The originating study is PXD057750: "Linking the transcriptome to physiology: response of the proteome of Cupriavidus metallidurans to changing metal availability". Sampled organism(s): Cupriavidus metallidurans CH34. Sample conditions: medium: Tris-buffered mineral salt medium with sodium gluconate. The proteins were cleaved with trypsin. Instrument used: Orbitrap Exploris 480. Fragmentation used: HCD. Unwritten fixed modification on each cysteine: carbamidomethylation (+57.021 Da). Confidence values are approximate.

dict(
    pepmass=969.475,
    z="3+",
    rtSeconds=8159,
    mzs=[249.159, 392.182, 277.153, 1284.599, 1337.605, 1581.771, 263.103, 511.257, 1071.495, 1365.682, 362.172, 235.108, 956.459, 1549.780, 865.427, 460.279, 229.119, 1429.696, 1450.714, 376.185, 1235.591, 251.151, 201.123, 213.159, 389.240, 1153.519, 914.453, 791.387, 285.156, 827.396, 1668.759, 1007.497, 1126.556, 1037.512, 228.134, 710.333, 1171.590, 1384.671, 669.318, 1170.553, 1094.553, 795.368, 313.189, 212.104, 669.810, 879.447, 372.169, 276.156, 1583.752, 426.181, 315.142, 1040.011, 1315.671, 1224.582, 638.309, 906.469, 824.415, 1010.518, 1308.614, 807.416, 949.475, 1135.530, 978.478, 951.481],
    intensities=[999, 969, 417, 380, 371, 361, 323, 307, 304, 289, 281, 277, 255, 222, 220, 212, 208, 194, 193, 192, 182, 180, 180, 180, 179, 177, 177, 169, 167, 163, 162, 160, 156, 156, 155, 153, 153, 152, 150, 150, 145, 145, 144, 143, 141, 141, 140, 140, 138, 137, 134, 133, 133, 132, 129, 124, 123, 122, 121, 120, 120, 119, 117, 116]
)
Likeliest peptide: YLDFVQGWAVNALGHSNEGM[Oxidation]IQALEK
Confidence: 90%
Mods: oxidation on M20
Formula: C130H196N34O40S
Monoisotopic mass: 2905.4069 Da
Share of listed intensity explained: 40%
Bonds covered: 10 of 25
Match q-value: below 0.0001
Source protein: Acetylornithine aminotransferase (argD, Q1LJE1)
Residues: 38-63
Protein's organism: Cupriavidus metallidurans
Peak assignments:
249.159	a2
276.156	y2
277.153	b2
285.156	VQG internal
313.189	IQA internal
362.172	DFV internal
372.169	QGW internal
376.185	LDF internal
389.240	y3
392.182	b3
460.279	y4
638.309	b5
807.416	y15 2+
827.396	b15-H2O 2+
949.475	y18 2+
1126.556	y21-NH3 2+
1171.590	y11-CH4SO
1235.591	y11
1365.682	y13-CH4SO
1429.696	y13